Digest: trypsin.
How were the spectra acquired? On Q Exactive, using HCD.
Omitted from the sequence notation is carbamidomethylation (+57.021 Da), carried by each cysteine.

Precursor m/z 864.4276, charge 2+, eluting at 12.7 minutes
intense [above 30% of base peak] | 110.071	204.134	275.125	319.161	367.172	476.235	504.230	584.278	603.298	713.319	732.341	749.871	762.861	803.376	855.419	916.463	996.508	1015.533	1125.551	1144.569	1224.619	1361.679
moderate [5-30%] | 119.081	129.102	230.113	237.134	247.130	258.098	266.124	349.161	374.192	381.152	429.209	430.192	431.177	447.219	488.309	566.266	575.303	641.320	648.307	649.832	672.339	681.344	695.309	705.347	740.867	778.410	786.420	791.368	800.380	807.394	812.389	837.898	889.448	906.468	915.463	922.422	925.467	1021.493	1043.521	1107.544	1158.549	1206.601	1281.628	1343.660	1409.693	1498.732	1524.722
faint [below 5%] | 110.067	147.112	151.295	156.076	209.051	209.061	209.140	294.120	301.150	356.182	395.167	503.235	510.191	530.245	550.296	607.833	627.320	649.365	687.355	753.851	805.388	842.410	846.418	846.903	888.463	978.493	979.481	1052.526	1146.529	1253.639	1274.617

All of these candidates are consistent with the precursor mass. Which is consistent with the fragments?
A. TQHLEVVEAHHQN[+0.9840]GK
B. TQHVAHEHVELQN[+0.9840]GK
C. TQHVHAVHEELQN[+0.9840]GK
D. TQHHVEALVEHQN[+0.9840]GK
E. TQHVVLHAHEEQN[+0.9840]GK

Final answer: D, TQHHVEALVEHQN[+0.9840]GK. Matched b and y ions per candidate: 19 for A, 19 for B, 19 for C, 31 for D and 17 for E.

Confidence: high, 99%
Ions assigned: b3 at 367.172; y11 at 1224.619; immonium H at 110.071; y10 at 1125.551; y13++ at 749.871; y12 at 1361.679; b4 at 504.230; b5 at 603.298; y5 at 584.278; b13++ at 762.861; y3 at 319.161; b10 at 1144.569; precursor-H2O++ at 855.419; y9 at 996.508; b7 at 803.376; y6 at 713.319; b8 at 916.463; internal-HH at 275.125; b6 at 732.341; b9 at 1015.533; y2 at 204.134; a4 at 476.235; y4 at 447.219; y12++ at 681.344; y7 at 812.389; y4-NH3 at 430.192; y8 at 925.467; b12++ at 705.347; y4-H2O at 429.209; b11 at 1281.628; b3-H2O at 349.161; y13-H2O++ at 740.867; b12 at 1409.693; y10-H2O at 1107.544; y11-H2O at 1206.601; internal-QH at 266.124; a5 at 575.303; y1-H2O at 129.102; b2 at 230.113; y12-H2O at 1343.660; y13 at 1498.732; b11++ at 641.320; internal-HHV at 374.192; y6-H2O at 695.309; internal-HV at 237.134; internal-HH-CO at 247.130; internal-HQN[+0.9840] at 381.152; y12-H2O++ at 672.339; b13 at 1524.722; b14++ at 791.368; a11 at 1253.639; y1 at 147.112; y14-NH3++ at 805.388; internal-HV-CO at 209.140; internal-EHQN[+0.9840] at 510.191; y9-H2O at 978.493; internal-HHVE at 503.235; internal-EHQ at 395.167; y3-H2O at 301.150; b13-H2O++ at 753.851; a8 at 888.463; y9-NH3 at 979.481